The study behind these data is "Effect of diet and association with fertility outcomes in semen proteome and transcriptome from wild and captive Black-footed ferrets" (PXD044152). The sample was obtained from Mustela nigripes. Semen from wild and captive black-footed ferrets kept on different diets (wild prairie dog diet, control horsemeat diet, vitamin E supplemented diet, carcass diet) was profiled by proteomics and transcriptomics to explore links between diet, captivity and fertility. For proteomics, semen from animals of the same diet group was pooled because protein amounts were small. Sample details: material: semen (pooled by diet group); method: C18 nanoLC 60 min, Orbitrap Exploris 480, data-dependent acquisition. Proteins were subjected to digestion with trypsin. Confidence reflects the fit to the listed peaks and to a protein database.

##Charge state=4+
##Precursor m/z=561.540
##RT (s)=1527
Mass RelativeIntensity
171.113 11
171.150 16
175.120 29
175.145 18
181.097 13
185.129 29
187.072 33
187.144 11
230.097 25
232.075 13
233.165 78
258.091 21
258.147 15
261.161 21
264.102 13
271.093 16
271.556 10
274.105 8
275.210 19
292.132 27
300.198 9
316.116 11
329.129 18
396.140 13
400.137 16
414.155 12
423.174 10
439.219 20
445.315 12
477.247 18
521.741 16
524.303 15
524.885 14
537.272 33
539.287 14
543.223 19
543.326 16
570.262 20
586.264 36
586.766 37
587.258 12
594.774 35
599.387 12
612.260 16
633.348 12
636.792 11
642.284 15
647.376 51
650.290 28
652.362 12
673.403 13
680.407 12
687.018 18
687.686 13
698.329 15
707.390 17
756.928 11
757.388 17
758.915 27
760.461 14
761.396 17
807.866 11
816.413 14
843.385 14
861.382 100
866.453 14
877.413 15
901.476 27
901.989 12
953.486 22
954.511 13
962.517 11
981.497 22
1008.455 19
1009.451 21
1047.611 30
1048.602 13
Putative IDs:
1) ALPC[Carbamidomethyl]AVDVRDEEQISDAVKK (confidence 0.90)
Mods: carbamidomethylation on C4
Share of listed intensity explained: 16%
Bond coverage: 9 of 19
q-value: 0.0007
Observed mass: 2242.131 Da
Peak identities:
b2: 185.129
y2: 275.210
y4: 445.315
y5-NH3: 543.326
y6: 647.376
y18+++: 687.018
y13++: 758.915
y7: 760.461
y14++: 816.413
y16++: 901.476
y17++: 981.497